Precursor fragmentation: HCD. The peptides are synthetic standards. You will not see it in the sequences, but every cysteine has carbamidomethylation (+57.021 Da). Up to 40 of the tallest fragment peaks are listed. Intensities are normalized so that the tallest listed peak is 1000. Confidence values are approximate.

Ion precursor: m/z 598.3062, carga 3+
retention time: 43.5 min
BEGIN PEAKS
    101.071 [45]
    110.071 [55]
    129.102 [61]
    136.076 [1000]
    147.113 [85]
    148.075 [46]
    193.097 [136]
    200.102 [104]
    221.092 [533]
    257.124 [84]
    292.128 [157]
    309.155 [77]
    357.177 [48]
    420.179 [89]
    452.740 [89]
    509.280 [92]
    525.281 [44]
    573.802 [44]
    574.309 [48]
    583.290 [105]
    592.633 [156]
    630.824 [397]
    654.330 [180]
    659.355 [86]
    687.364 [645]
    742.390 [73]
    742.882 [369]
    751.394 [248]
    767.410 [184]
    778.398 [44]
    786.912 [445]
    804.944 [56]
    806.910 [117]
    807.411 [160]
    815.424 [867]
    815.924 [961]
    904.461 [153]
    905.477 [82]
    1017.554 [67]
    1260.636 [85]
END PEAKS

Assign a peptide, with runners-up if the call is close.
* YGAQINELHLAYCLK 99%

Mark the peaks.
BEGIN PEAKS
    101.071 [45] imm. Q
    110.071 [55] imm. H
    129.102 [61] y1-H2O+
    136.076 [1000] imm. Y
    147.113 [85] y1+
    148.075 [46] n/a
    193.097 [136] a2+
    200.102 [104] internal AQ
    221.092 [533] b2+
    257.124 [84] internal GAQ
    292.128 [157] b3+
    309.155 [77] n/a
    357.177 [48] internal INE
    420.179 [89] n/a
    452.740 [89] y7++
    509.280 [92] y8++
    525.281 [44] n/a
    573.802 [44] y9++
    574.309 [48] y9++ M+1
    583.290 [105] y4+
    592.633 [156] precursor-NH3+++
    630.824 [397] y10++
    654.330 [180] y5+
    659.355 [86] n/a
    687.364 [645] y11++
    742.390 [73] y12-H2O++
    742.882 [369] y12-NH3++
    751.394 [248] y12++
    767.410 [184] y6+
    778.398 [44] y13-NH3++
    786.912 [445] y13++
    804.944 [56] n/a
    806.910 [117] y14-NH3++
    807.411 [160] y14-NH3++ M+1
    815.424 [867] y14++
    815.924 [961] y14++ M+1
    904.461 [153] y7+
    905.477 [82] n/a
    1017.554 [67] y8+
    1260.636 [85] y10+
END PEAKS

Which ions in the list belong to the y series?
y1, y4, y5, y6, y7, y8, y9, y10, y11, y12, y13 and y14.

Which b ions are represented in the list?
b2 and b3.

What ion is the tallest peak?
That's imm. Y at m/z 136.076, in other words the immonium ion of tyrosine.